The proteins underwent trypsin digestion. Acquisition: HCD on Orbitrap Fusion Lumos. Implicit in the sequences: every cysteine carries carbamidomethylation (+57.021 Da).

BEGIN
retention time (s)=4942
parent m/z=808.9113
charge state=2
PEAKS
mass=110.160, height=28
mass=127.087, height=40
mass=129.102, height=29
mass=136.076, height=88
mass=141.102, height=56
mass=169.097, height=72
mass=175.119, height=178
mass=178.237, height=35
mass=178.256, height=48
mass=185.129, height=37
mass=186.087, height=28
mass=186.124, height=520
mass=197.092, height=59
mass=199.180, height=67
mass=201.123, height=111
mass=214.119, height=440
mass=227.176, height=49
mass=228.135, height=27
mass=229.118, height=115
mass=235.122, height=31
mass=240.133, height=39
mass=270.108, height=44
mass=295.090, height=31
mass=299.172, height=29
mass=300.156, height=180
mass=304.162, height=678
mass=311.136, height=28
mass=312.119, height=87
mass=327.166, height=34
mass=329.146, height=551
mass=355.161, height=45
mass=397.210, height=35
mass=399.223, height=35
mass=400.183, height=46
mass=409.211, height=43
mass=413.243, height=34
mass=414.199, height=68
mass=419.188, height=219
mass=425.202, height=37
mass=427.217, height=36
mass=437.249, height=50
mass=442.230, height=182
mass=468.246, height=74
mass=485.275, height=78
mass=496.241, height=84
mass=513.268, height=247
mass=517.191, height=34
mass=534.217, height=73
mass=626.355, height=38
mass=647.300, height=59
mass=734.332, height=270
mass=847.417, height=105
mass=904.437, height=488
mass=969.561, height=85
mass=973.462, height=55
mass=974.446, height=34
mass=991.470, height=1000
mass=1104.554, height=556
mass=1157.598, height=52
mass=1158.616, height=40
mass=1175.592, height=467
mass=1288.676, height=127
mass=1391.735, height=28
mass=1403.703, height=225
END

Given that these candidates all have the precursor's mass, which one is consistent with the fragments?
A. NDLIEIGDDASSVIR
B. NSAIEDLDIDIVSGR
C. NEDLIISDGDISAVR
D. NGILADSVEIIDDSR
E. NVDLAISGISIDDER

E

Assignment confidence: 99%
Peak assignments: 175.119 -> y1; 185.129 -> internal LA; 186.124 -> a2; 197.092 -> b2-17; 201.123 -> internal IS; 214.119 -> b2; 229.118 -> internal DL; 300.156 -> internal DLA; 304.162 -> y2; 311.136 -> b3-18; 312.119 -> b3-17; 329.146 -> b3; 399.223 -> internal VDLA; 413.243 -> internal DLAI; 419.188 -> y3; 425.202 -> b4-17; 442.230 -> b4; 485.275 -> a5; 496.241 -> y9^2+; 513.268 -> b5; 517.191 -> y4-17; 534.217 -> y4; 626.355 -> b6; 647.300 -> y5; 734.332 -> y6; 847.417 -> y7; 904.437 -> y8; 973.462 -> y9-18; 974.446 -> y9-17; 991.470 -> y9; 1104.554 -> y10; 1175.592 -> y11; 1288.676 -> y12; 1403.703 -> y13